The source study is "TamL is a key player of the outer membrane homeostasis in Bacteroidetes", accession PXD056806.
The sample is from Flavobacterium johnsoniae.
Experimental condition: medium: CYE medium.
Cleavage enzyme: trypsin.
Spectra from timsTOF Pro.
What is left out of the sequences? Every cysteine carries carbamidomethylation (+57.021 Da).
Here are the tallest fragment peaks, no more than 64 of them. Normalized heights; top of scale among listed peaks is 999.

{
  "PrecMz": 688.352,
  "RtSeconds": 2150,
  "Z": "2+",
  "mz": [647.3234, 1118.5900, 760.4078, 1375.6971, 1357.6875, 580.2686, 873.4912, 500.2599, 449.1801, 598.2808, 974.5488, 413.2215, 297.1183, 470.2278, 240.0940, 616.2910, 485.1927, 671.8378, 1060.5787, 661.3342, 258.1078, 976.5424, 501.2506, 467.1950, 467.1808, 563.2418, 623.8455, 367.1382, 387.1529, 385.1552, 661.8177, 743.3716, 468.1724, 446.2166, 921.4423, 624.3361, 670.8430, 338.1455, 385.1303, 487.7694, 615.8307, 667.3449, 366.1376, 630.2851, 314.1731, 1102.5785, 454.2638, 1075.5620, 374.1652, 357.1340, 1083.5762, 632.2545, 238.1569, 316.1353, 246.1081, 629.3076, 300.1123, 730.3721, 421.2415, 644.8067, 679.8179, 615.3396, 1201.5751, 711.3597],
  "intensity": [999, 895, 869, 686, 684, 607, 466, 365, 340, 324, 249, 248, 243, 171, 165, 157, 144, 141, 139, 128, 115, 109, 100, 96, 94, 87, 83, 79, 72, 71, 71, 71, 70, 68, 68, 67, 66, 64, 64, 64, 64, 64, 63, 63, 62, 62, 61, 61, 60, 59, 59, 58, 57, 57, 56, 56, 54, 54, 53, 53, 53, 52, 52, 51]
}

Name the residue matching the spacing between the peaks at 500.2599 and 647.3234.
With a residue mass of 147.0684, phenylalanine (F) matches the gap of 147.0635.

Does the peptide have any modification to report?
None.

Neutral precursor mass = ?
Result 1374.689 Da; calc: (m/z − 1.00728) × 2.

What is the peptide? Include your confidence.
EQGSTIIFSTHR
Confidence in the match: high

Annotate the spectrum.
240.0940 → b2-H2O
246.1081 → int GST
258.1078 → b2
297.1183 → b3-H2O
374.1652 → int QGST
385.1303 → b4-NH3
413.2215 → y3
485.1927 → b5-H2O
487.7694 → y8^2+
500.2599 → y4
598.2808 → b6-H2O
616.2910 → b6
629.3076 → y5-H2O
647.3234 → y5
711.3597 → b7-H2O
743.3716 → y6-NH3
760.4078 → y6
873.4912 → y7
974.5488 → y8
1118.5900 → y10
1201.5751 → b11
1375.6971 → parent

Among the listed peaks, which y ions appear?
y3, y4, y5, y6, y7, y8 and y10.

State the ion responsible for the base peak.
The ion y5 gives the peak at m/z 647.3234; it corresponds to the last 5 residues (FSTHR), charge 1+.